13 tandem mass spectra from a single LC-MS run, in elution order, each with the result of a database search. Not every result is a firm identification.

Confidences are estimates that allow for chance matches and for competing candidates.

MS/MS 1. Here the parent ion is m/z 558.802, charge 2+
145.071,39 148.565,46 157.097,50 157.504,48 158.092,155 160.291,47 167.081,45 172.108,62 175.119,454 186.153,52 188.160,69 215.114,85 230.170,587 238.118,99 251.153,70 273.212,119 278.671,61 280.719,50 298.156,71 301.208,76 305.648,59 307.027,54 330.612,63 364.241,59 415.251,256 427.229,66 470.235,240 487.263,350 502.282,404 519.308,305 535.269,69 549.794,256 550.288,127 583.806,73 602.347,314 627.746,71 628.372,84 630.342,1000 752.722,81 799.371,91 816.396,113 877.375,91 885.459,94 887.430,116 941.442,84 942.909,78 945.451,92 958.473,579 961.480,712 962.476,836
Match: (tmt)-ANSQPSAGR 0.80; else other 0.20
Assignments:
- y(1), 175.119
- y(5), 487.263
- y(8), 816.396
- b(1), 301.208
- b(2), 415.251
- b(3), 502.282
- b(4), 630.342
- b(7), 885.459
- y(1)-NH3, 158.092
- y(2)-NH3, 215.114
- y(5)-NH3, 470.235
- y(8)-NH3, 799.371
- a(1), 273.212
- a(4), 602.347
- parent-H2O(2+), 549.794
- parent-NH3(2+), 550.288
- intact tag, 230.170

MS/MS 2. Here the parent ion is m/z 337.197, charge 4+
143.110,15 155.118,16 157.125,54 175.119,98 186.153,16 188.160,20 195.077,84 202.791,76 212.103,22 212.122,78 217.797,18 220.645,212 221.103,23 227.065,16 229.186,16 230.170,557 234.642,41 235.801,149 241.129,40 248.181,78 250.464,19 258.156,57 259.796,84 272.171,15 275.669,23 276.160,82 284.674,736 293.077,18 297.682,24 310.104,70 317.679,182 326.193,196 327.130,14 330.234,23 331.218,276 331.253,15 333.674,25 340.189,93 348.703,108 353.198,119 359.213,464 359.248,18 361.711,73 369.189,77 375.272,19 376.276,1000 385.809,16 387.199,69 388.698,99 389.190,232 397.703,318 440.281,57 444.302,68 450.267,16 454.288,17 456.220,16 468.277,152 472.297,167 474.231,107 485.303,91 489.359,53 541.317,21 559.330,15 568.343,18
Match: unassigned

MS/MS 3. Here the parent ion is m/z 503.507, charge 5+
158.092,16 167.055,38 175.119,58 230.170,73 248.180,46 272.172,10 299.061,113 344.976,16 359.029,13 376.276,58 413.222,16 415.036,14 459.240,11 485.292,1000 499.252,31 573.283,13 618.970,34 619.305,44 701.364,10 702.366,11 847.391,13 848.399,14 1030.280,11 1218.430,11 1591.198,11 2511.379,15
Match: not identified

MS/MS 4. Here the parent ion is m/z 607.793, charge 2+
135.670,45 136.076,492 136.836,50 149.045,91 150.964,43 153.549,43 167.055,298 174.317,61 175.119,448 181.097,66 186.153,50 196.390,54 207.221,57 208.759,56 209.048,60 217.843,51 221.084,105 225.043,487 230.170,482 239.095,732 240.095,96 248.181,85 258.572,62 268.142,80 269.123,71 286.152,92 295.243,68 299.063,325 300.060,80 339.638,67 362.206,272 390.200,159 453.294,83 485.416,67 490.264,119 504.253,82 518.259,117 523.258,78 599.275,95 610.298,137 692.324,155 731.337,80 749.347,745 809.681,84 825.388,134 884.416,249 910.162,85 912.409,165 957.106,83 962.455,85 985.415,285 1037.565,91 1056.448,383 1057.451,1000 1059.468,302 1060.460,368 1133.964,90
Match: (tmt)-C(cam)QSSGYQR 0.95
Modifications: a TMT 6/10/11-plex tag on the N-terminus and carbamidomethylation on C1 | Matched intensity: 39% | Bonds covered: 7 of 7 | Protein match: Lysosome-associated membrane glycoprotein 3 (LAMP3, Q9UQV4) | Organism: Homo sapiens
Assignments:
- y(1), 175.119
- y(4), 523.258
- y(5), 610.298
- y(7), 825.388
- b(1), 390.200
- b(2), 518.259
- b(4), 692.324
- b(5), 749.347
- b(6), 912.409
- y(2)-NH3, 286.152
- b(5)-H2O, 731.337
- a(1), 362.206
- a(2), 490.264
- a(6), 884.416
- parent-NH3(2+), 599.275
- imm. Y, 136.076
- intact tag, 230.170

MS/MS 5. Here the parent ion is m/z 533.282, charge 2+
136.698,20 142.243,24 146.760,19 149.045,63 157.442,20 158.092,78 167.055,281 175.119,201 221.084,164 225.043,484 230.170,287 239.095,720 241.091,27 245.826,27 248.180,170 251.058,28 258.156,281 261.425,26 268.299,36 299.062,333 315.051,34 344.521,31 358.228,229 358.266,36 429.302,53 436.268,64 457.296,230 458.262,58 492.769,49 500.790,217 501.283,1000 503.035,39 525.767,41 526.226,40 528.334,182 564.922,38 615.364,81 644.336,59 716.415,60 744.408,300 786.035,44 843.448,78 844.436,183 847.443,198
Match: (tmt)-QVASEM(ox)R 0.85; else other 0.15
Modifications: a TMT 6/10/11-plex tag on the N-terminus and oxidation on M6 | Matched intensity: 46% | Bonds covered: 6 of 6 | Protein match: Death-associated protein kinase 3 (DAPK3, O43293) | Organism: Homo sapiens
Assignments:
- y(1), 175.119
- b(1), 358.228
- b(2), 457.296
- b(3), 528.334
- b(4), 615.364
- b(5), 744.408
- y(1)-NH3, 158.092
- y(2)-CH4SO, 258.156
- y(6)-CH4SO, 644.336
- a(2), 429.302
- a(5), 716.415
- parent-CH4SO(2+), 501.283
- intact tag, 230.170

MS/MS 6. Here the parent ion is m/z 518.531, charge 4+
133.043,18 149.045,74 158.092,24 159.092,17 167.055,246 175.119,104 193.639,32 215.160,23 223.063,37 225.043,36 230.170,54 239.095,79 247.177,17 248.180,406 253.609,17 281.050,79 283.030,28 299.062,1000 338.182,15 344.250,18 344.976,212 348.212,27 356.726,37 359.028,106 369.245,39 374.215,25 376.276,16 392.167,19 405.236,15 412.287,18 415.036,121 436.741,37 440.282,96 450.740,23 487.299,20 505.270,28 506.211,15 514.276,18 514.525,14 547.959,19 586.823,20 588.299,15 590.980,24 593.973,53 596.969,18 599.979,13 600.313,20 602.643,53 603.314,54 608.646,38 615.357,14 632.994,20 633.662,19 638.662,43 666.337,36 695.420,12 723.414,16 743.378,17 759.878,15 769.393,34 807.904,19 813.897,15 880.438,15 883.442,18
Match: none found

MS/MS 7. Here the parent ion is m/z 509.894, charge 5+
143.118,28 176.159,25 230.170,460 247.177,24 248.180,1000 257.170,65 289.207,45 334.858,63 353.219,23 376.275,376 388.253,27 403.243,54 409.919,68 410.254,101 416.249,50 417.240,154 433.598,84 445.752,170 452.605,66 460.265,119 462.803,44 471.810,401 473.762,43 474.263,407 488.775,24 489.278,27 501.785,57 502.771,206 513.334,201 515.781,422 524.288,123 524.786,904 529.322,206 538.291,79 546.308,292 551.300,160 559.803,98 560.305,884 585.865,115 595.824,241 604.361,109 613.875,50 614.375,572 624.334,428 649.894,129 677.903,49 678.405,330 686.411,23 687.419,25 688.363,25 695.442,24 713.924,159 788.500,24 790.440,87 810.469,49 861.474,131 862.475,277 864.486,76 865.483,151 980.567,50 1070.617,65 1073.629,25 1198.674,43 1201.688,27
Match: none found

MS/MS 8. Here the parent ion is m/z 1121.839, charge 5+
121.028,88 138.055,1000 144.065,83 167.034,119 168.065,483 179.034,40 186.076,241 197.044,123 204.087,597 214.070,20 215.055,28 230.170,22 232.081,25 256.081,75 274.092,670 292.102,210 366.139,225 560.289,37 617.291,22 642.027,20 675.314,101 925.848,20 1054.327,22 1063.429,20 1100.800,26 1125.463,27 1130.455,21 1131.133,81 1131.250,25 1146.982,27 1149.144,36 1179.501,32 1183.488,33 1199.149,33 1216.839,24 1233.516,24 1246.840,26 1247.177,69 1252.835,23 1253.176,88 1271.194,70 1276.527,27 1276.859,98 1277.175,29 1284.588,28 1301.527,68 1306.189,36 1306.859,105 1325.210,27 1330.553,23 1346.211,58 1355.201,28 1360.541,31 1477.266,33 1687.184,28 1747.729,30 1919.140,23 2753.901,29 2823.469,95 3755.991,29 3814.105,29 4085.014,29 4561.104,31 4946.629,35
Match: none found

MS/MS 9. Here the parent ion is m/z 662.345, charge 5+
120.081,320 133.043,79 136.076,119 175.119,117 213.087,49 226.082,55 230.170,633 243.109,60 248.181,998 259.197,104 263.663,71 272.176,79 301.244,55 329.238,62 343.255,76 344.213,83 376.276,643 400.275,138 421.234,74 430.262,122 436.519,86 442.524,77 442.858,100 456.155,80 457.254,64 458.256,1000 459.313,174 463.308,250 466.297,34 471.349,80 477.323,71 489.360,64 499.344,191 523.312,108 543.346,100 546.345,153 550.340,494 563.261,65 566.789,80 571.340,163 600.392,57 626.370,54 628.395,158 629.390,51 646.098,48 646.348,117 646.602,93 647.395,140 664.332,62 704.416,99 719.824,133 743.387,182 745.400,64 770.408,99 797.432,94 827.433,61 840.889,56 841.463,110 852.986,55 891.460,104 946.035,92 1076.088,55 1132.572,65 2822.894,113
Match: unidentified

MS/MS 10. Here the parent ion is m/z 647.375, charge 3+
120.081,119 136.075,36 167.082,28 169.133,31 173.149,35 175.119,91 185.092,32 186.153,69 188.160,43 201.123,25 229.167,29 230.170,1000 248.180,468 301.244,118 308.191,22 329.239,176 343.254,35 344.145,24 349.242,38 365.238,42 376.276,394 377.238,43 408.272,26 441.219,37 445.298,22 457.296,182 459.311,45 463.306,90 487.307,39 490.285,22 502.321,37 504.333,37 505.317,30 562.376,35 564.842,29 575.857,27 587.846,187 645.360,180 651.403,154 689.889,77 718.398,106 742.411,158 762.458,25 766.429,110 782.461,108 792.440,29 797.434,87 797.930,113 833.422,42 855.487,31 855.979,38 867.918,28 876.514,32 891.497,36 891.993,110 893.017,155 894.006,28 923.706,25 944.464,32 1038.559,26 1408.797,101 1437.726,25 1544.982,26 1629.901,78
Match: unknown

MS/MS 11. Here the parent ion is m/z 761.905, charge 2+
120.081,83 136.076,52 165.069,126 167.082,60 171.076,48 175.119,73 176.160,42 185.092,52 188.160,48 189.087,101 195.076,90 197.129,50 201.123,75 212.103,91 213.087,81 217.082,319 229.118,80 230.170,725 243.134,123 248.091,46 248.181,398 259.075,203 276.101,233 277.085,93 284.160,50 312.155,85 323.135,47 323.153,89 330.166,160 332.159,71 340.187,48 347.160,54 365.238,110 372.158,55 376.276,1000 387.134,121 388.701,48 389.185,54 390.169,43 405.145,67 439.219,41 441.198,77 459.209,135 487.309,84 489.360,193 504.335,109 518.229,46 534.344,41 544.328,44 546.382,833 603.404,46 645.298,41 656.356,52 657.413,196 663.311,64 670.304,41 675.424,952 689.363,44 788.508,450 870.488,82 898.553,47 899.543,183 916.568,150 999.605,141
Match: no peptide assigned

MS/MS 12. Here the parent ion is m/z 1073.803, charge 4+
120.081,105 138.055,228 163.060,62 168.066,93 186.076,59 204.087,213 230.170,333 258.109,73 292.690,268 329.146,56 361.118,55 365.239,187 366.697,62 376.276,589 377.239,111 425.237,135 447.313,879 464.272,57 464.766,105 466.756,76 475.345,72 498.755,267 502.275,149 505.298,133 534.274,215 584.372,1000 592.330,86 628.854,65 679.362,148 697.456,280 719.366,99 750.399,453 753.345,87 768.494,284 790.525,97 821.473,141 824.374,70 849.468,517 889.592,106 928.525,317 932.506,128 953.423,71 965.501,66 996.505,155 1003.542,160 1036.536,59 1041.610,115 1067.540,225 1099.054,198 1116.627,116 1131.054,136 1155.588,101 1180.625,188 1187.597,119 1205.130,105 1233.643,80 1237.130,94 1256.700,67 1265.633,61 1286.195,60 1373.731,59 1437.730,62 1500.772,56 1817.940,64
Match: not identified

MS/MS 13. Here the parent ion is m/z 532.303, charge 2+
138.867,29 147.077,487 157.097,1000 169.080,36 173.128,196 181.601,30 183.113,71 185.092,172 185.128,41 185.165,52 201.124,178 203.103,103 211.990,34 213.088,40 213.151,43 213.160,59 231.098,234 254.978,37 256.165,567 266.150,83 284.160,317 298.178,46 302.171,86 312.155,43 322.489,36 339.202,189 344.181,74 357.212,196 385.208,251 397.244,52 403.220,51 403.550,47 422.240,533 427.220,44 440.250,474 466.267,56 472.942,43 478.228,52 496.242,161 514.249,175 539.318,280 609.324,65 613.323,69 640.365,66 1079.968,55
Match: not identified

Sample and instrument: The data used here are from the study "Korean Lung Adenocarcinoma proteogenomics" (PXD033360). The sample was obtained from Homo sapiens. Proteins were digested with trypsin. Acquired on Q Exactive with HCD.